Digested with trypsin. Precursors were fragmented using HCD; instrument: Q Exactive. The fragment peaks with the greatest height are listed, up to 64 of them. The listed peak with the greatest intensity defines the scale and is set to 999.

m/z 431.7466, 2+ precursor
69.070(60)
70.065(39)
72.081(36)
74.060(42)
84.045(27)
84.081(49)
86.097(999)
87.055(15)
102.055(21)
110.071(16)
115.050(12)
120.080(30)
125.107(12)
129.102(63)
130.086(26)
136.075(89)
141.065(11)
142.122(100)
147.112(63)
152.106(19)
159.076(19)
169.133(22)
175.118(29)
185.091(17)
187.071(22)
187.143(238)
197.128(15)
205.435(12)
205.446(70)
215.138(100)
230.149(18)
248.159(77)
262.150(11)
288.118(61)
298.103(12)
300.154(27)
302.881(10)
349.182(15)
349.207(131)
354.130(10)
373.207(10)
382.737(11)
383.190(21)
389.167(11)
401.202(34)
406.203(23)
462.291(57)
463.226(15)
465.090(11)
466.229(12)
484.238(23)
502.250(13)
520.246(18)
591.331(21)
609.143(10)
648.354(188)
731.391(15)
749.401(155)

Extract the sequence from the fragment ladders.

Precursor m/z 431.7466 at 2+ works out to 861.479 Da neutral mass.

Here is the y series, read from the C-terminus and starting from water plus a proton (19.018):
y1 147.112: +128.094 = K
y2 248.159: +101.047 = T
y3 349.207: +101.048 = T
y4 462.291: +113.084 = L/I
y5 591.331: +129.040 = E
y6 648.354: +57.023 = G
y7 749.401: +101.047 = T
What is left from the last y ion to MH+: 113.08 = L/I

b ladder, starting at 1.007 for a proton, read from the N-terminus:
b2 215.138: +214.131 = a gap (could be L/I + T, in either order)
b(n) 401.202: +186.064 = a gap (could be W, or A + D, or E + G, in either order)

Record: peptide ITGEITTK, matched; mass 861.481 Da, calculated. Caveat: nothing in these steps tells L from I.

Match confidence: 0.99
Annotated peaks: 147.11: y1, 248.16: y2, 349.21: y3, 462.29: y4, 591.33: y5, 648.35: y6, 749.40: y7, 215.14: b2, 401.20: b4, 129.10: y1-H2O, 130.09: y1-NH3, 230.15: y2-H2O, 731.39: y7-H2O, 197.13: b2-H2O, 383.19: b4-H2O, 187.14: a2, 373.21: a4, 141.07: internal-TG-H2O, 159.08: internal-TG, 187.07: internal-GE, 288.12: internal-TGE, 300.15: internal-GEI, 74.06: imm(T), 84.05: imm(E-H2O), 84.08: imm(K-NH3), 86.10: imm(L/I), 102.06: imm(E)